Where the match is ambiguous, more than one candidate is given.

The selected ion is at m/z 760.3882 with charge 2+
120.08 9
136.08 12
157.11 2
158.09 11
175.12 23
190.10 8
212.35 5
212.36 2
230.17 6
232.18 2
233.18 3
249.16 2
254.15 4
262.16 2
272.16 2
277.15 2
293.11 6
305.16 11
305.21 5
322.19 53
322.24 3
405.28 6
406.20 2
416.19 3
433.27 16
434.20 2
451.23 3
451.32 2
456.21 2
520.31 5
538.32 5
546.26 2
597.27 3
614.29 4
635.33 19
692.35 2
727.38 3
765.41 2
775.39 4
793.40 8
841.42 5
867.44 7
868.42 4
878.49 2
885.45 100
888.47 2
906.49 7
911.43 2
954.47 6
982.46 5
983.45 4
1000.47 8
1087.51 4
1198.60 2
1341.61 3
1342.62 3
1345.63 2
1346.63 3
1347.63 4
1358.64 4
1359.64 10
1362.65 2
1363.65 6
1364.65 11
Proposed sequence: (tmtpro)-QSDGTLYEFR (confidence 0.99)
Elemental formula: C61[13C]7H103N15[15N]2O22 | Bonds covered: 9 of 9 | Residues the ladder does not order: none
Ions assigned: immonium F (120.08), immonium Y (136.08), y1-H2O (157.11), y1-NH3 (158.09), y1 (175.12), internal LY-CO (249.16), internal GTL-H2O (254.15), internal GTL (272.16), internal LY (277.15), internal YE (293.11), y2-NH3 (305.16), intact tag (305.21), y2 (322.19), a1 (405.28), internal LYE (406.20), b1 (433.27), y3-NH3 (434.20), y3 (451.23), b2 (520.31), y4-NH3 (597.27), y4 (614.29), b3 (635.33), b4 (692.35), y5 (727.38), a5 (765.41), b5-H2O (775.39), b5 (793.40), y7-H2O (867.44), y7-NH3 (868.42), a6 (878.49), y7 (885.45), b6-H2O (888.47), b6 (906.49), y8-H2O (982.46), y8-NH3 (983.45), y8 (1000.47), y9 (1087.51), b8 (1198.60)

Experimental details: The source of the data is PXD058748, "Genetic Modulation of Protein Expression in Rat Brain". The analysed material came from Rattus norvegicus. Sample conditions: material: whole brain. Digestion enzyme: trypsin. Note that the data were acquired on Orbitrap Fusion with HCD fragmentation.